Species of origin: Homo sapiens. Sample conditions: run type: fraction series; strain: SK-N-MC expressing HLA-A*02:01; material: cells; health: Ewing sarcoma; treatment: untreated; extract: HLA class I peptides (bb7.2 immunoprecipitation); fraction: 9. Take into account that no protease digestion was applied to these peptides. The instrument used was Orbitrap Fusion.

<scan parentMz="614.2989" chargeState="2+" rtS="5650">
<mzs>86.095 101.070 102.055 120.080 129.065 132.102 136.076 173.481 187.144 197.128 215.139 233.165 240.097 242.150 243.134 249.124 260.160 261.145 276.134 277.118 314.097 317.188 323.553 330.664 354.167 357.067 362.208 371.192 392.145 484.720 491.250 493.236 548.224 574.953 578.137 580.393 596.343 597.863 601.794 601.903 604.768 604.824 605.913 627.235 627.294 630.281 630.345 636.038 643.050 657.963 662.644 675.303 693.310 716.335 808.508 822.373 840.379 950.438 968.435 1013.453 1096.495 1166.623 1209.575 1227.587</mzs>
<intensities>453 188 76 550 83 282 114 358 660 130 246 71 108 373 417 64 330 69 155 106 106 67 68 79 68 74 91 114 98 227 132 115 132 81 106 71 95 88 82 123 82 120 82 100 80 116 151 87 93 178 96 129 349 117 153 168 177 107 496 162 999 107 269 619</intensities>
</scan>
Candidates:
1) TLFEDSFQQI | 0.99
Mods: none
Formula: C56H82N12O19
Monoisotopic mass: 1226.5819 Da
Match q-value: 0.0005
Precursor neutral mass: 1226.583 Da
Residues the ladder does not order: T1-L2, D5-S6
Matched peaks: 1096.495 (b9), 187.144 (a2), 1227.587 (p), 120.080 (Imm-F), 968.435 (b8), 86.095 (Imm-L/I), 243.134 (y2-NH3), 242.150 (y2-H2O), 693.310 (b6), 260.160 (y2), 132.102 (y1), 215.139 (b2), 101.070 (Imm-Q), 840.379 (b7), 822.373 (b7-H2O), 1013.453 (y8), 276.134 (int FQ), 491.250 (b4), 197.128 (b2-H2O), 675.303 (b6-H2O), 371.192 (y3-NH3), 277.118 (int FE), 392.145 (int FED), 362.208 (b3), 102.055 (Imm-E), 249.124 (int FE-CO)